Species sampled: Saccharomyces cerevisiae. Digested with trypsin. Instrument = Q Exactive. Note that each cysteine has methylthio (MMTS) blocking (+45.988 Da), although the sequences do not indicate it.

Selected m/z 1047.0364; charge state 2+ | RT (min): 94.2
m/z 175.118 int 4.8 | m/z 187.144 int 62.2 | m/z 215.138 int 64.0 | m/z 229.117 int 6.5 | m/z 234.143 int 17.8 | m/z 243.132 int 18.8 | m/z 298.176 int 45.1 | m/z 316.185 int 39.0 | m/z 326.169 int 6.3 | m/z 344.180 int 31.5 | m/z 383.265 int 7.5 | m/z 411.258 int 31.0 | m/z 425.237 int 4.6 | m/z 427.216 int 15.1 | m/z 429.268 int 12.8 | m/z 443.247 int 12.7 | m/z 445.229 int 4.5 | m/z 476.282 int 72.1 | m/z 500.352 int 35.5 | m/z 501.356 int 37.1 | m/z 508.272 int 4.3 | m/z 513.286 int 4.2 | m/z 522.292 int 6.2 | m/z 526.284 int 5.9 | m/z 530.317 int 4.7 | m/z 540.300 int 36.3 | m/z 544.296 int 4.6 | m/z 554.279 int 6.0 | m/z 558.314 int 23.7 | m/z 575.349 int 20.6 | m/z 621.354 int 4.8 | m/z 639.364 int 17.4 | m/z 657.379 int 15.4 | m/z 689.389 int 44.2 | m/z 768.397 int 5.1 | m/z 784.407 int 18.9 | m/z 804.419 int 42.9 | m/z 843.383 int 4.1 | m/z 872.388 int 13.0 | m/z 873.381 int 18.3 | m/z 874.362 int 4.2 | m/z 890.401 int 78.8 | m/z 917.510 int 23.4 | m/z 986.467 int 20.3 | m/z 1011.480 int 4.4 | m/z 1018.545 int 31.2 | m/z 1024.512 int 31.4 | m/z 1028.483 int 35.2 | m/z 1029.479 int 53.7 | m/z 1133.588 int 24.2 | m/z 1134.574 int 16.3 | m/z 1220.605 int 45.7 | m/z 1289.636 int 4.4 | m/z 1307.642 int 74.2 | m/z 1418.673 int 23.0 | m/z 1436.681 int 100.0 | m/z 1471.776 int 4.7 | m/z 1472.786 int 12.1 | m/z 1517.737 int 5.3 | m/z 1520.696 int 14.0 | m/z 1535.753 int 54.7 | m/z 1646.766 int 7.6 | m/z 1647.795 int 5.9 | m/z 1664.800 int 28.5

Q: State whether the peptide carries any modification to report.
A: Yes. To report: a diglycine remnant of ubiquitin on K16.

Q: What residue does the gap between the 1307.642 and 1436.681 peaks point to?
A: The distance between the peaks is 129.039, which fits the residue mass of glutamate (E), 129.043.

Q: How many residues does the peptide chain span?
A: 18 amino acid residues.

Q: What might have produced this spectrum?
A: TITLEVESSDTIDNVK[+114.0429]SK - probable, 90%

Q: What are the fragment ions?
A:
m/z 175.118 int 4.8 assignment none | m/z 187.144 int 62.2 assignment a2 | m/z 215.138 int 64.0 assignment b2 | m/z 229.117 int 6.5 assignment internal EV | m/z 234.143 int 17.8 assignment y2 | m/z 243.132 int 18.8 assignment internal LE | m/z 298.176 int 45.1 assignment b3-H2O | m/z 316.185 int 39.0 assignment b3 | m/z 326.169 int 6.3 assignment internal TLE-H2O | m/z 344.180 int 31.5 assignment internal TLE | m/z 383.265 int 7.5 assignment none | m/z 411.258 int 31.0 assignment b4-H2O | m/z 425.237 int 4.6 assignment none | m/z 427.216 int 15.1 assignment none | m/z 429.268 int 12.8 assignment b4 | m/z 443.247 int 12.7 assignment internal TLEV | m/z 445.229 int 4.5 assignment none | m/z 476.282 int 72.1 assignment y3 | m/z 500.352 int 35.5 assignment none | m/z 501.356 int 37.1 assignment none | m/z 508.272 int 4.3 assignment none | m/z 513.286 int 4.2 assignment none | m/z 522.292 int 6.2 assignment none | m/z 526.284 int 5.9 assignment none | m/z 530.317 int 4.7 assignment a5 | m/z 540.300 int 36.3 assignment b5-H2O | m/z 544.296 int 4.6 assignment none | m/z 554.279 int 6.0 assignment none | m/z 558.314 int 23.7 assignment b5 | m/z 575.349 int 20.6 assignment y4 | m/z 621.354 int 4.8 assignment none | m/z 639.364 int 17.4 assignment b6-H2O | m/z 657.379 int 15.4 assignment b6 | m/z 689.389 int 44.2 assignment y5 | m/z 768.397 int 5.1 assignment none | m/z 784.407 int 18.9 assignment none | m/z 804.419 int 42.9 assignment y6 | m/z 843.383 int 4.1 assignment none | m/z 872.388 int 13.0 assignment none | m/z 873.381 int 18.3 assignment none | m/z 874.362 int 4.2 assignment none | m/z 890.401 int 78.8 assignment none | m/z 917.510 int 23.4 assignment y7 | m/z 986.467 int 20.3 assignment none | m/z 1011.480 int 4.4 assignment none | m/z 1018.545 int 31.2 assignment y8 | m/z 1024.512 int 31.4 assignment none | m/z 1028.483 int 35.2 assignment none | m/z 1029.479 int 53.7 assignment none | m/z 1133.588 int 24.2 assignment y9 | m/z 1134.574 int 16.3 assignment none | m/z 1220.605 int 45.7 assignment y10 | m/z 1289.636 int 4.4 assignment b12 | m/z 1307.642 int 74.2 assignment y11 | m/z 1418.673 int 23.0 assignment y12-H2O | m/z 1436.681 int 100.0 assignment y12 | m/z 1471.776 int 4.7 assignment none | m/z 1472.786 int 12.1 assignment none | m/z 1517.737 int 5.3 assignment y13-H2O | m/z 1520.696 int 14.0 assignment none | m/z 1535.753 int 54.7 assignment y13 | m/z 1646.766 int 7.6 assignment y14-H2O | m/z 1647.795 int 5.9 assignment none | m/z 1664.800 int 28.5 assignment y14

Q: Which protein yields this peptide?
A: Ubiquitin-ribosomal protein eL40A fusion protein (RPL40A, P0CH08), residues 12 to 29 (not unique: other genes encoding it, 2).